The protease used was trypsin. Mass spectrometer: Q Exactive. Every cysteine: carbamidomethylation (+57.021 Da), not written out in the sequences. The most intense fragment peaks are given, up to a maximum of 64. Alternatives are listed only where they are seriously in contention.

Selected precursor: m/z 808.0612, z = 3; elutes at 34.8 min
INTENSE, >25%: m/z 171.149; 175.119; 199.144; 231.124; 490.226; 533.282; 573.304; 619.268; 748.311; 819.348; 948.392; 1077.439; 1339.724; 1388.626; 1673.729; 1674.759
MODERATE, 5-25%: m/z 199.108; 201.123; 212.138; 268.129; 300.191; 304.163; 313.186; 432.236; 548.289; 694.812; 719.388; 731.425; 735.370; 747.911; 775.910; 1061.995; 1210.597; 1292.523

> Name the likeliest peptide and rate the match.
VVTPSKHPSTPTLEEAEEGEER
Confidence: very strong

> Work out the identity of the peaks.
{"a2": 171.149, "y1": 175.119, "internal TP": 199.108, "b2": 199.144, "internal VT": 201.123, "b3": 300.191, "y2": 304.163, "internal PSK": 313.186, "y4": 490.226, "y5": 619.268, "y12 2+": 694.812, "b7-H2O": 731.425, "y6": 748.311, "y7": 819.348, "y8": 948.392, "y19 2+": 1061.995, "y9": 1077.439, "y12": 1388.626}

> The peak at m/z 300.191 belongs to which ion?
m/z 300.191 is identified as b3, representing the first 3 residues (VVT), charge 1+.

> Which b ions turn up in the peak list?
b2 and b3.